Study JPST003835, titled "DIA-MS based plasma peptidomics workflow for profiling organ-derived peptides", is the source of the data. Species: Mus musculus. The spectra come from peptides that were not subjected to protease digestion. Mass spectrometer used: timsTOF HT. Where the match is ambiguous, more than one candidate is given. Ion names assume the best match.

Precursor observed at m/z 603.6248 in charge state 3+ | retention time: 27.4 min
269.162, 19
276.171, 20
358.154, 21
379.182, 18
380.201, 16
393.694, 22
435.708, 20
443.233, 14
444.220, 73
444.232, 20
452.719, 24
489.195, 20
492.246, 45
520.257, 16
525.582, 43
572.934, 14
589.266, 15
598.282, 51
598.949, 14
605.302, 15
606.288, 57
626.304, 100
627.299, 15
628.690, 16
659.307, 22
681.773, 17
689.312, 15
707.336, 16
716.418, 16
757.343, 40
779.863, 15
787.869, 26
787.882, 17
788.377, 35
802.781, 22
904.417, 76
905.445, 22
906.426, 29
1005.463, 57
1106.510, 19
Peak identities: y2 (269.162) | y5 (626.304) | y6 (757.343) | y6 2+ (379.182) | y7 (904.417) | y7 2+ (452.719) | y8 (1005.463) | y9 (1106.510) | y11 2+ (659.307) | y13 2+ (787.869) | y13 3+ (525.582) | b4 (492.246) | b5 (606.288) | b8 (905.445) | b12 2+ (689.312) | b5-NH3 (589.266) | b7-H2O 2+ (393.694) | b8-H2O 2+ (444.220) | int. FK (276.171) | int. GHY (358.154) | int. MGHY (489.195) | y13 2+ iso1 (788.377)
Proposed peptides:
  SFKENPTTFMGHYLH	confident
Modified residues: none
Molecular formula: C83H117N21O23S
Matched intensity: 70%
Bonds covered: 10 of 14
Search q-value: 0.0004
Protein: Albumin (Alb, P07724)
Species: Mus musculus
Neutral mass: 1807.853 Da
Order not shown by the fragments: S1-F2, K3-E4, G11-H12, L14-H15